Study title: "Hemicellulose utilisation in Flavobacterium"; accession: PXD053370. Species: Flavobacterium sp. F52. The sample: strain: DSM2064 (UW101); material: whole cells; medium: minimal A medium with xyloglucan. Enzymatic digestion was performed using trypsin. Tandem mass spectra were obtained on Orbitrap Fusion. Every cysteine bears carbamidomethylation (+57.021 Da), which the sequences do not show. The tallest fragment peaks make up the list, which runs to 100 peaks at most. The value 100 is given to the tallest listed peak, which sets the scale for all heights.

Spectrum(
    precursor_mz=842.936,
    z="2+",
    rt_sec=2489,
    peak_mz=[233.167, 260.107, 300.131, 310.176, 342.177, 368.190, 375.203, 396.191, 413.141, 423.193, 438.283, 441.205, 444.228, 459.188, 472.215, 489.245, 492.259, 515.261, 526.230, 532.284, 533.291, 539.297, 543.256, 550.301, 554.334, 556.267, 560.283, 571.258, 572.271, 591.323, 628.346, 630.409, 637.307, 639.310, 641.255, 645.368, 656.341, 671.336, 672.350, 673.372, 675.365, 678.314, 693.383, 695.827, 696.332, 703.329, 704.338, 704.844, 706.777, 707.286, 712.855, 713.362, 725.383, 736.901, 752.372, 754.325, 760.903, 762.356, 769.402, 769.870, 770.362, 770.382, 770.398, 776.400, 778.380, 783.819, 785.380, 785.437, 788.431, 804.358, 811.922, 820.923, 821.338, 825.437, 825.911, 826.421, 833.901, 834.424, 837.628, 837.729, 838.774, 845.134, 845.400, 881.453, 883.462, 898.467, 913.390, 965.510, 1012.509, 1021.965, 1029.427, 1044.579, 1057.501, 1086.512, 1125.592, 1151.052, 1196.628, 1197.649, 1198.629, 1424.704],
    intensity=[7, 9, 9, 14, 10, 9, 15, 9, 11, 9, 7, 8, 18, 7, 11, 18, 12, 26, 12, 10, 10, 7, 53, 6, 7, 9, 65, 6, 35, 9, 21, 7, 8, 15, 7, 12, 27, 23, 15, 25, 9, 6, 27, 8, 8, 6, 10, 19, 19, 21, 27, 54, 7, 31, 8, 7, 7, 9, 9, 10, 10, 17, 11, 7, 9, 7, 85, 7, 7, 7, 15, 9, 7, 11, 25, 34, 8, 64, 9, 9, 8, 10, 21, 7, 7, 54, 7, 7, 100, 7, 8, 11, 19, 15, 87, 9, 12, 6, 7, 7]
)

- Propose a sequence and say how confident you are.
  FLNNALNLNVDFYK, probability 0.99

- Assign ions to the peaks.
  m/z 310.176: y2+
m/z 572.271: y4+
m/z 671.336: y5+
m/z 785.380: y6+
m/z 898.467: y7+
m/z 1012.509: y8+
m/z 1125.592: y9+
m/z 1196.628: y10+
m/z 1424.704: y12+
m/z 712.855: y12++
m/z 769.402: y13++
m/z 375.203: b3+
m/z 489.245: b4+
m/z 560.283: b5+
m/z 673.372: b6+
m/z 472.215: b4-NH3+
m/z 543.256: b5-NH3+
m/z 656.341: b6-NH3+
m/z 770.382: b7-NH3+
m/z 883.462: b8-NH3+
m/z 233.167: a2+
m/z 532.284: a5+
m/z 645.368: a6+
m/z 834.424: parent-NH3++
m/z 300.131: int NNA
m/z 342.177: int LNN

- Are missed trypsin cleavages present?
  None present.

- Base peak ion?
  m/z 1012.509 is assigned as y8+, that is, the last 8 residues (NLNVDFYK), charge 1+.

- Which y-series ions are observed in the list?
  y2, y4, y5, y6, y7, y8, y9, y10, y12 and y13.

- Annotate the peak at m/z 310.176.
  Ion y2+ is the peak at m/z 310.176: the last 2 residues (YK), charge 1+.